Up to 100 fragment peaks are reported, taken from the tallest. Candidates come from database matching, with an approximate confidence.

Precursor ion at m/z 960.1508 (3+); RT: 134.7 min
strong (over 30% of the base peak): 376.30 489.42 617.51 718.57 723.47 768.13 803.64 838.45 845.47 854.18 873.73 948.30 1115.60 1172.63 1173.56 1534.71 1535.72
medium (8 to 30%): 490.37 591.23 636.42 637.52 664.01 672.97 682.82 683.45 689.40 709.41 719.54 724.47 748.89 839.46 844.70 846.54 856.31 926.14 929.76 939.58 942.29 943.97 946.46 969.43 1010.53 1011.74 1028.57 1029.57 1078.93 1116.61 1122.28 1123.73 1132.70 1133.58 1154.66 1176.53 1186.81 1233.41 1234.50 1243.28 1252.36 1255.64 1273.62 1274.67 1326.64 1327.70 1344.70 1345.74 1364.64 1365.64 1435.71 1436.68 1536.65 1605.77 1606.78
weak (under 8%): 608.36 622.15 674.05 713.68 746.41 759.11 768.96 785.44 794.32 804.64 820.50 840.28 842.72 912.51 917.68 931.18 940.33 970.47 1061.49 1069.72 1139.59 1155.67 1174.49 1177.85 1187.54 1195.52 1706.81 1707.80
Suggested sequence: (+229.16)-VSC(+57.02)LGVTDDGMAVATGSW(+3.99)DSFLK(+229.16) [high]
Modified residues: a TMT 6/10/11-plex tag on the N-terminus, carbamidomethylation on C3, oxidation to kynurenine on W18 and a TMT 6/10/11-plex tag on K23
Formula: C119[13C]8H202N28[15N]2O41S2
Calculated mass: 2877.4294 Da
Error: +0.4 ppm
Neutral mass: 2877.431 Da
Residues whose order the peaks leave open: V1-L4
What each peak is:
376.30: y1
489.42: y2
490.37: y2 13C
617.51: b10(2+)
636.42: y3
672.97: y10(2+)
682.82: b11(2+)
689.40: b4
709.41: b12-18(2+)
718.57: b12(2+)
723.47: y4
724.47: y4 13C
746.41: b5
748.89: y12-18(2+)
759.11: b13-18(2+)
768.13: b13(2+)
794.32: b14-18(2+)
803.64: b14(2+)
820.50: y5-18
838.45: y5
839.46: y5 13C
845.47: b6
846.54: b6 13C
854.18: b15(2+)
873.73: b16-18(2+)
926.14: b17(2+)
946.46: b7
1010.53: y6-18
1028.57: y6
1029.57: y6 13C
1061.49: b8
1069.72: b19-18(2+)
1115.60: y7
1116.61: y7 13C
1122.28: b20(2+)
1154.66: y8-18
1172.63: y8
1173.56: y8 13C
1176.53: b9
1195.52: b21(2+)
1243.28: b22-18(2+)
1252.36: b22(2+)
1255.64: y9-18
1273.62: y9
1274.67: y9 13C
1326.64: y10-18
1344.70: y10
1345.74: y10 13C
1364.64: b11
1365.64: b11 13C
1435.71: b12
1436.68: b12 13C
1534.71: b13
1535.72: b13 13C
1605.77: b14
1606.78: b14 13C
1706.81: b15
1707.80: b15 13C

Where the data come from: The sample was obtained from Homo sapiens. Conditions of this sample: fraction: 17. Digestion protease: trypsin. The mass spectrometer used was Orbitrap Fusion Lumos, with CID as the fragmentation method. Fragment masses are of low resolution, good to about 0.5 m/z.